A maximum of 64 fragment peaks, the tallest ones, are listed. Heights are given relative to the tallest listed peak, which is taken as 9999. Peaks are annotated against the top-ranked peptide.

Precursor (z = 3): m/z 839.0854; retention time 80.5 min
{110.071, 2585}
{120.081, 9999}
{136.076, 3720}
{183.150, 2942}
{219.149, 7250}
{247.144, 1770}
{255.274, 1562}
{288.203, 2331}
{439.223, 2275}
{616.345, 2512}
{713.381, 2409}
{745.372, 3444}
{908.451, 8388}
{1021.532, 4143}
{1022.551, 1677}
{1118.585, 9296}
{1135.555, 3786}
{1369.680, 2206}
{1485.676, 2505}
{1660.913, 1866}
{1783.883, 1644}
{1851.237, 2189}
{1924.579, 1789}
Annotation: 110.071: immonium H | 120.081: immonium F | 136.076: immonium Y | 219.149: a2 | 247.144: b2 | 288.203: y2 | 616.345: y5 | 713.381: b5 | 908.451: y7 | 1021.532: y8 | 1118.585: y9
Peptide call: VFYFRPGHETYPIYEQAEIR, probability 90%
Formula: C119H167N29O32; Monoisotopic mass: 2514.2332 Da; Share of listed intensity explained: 66%; Bonds covered: 7 of 19; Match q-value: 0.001; Stretches of unproven order: V1-F2, Y3-R5, P6-Y11, Y14-E15, Q16-E18, I19-R20

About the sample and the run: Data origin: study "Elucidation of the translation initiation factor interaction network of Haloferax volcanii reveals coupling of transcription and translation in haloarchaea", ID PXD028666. The sample analysed here came from Haloferax volcanii. Conditions of this sample: material: cytoplasmic extract, nickel affinity eluate; extract: His6-tag co-affinity isolation, tryptic digest. enzyme=trypsin. Fragmentation: HCD; instrument: LTQ Orbitrap Velos.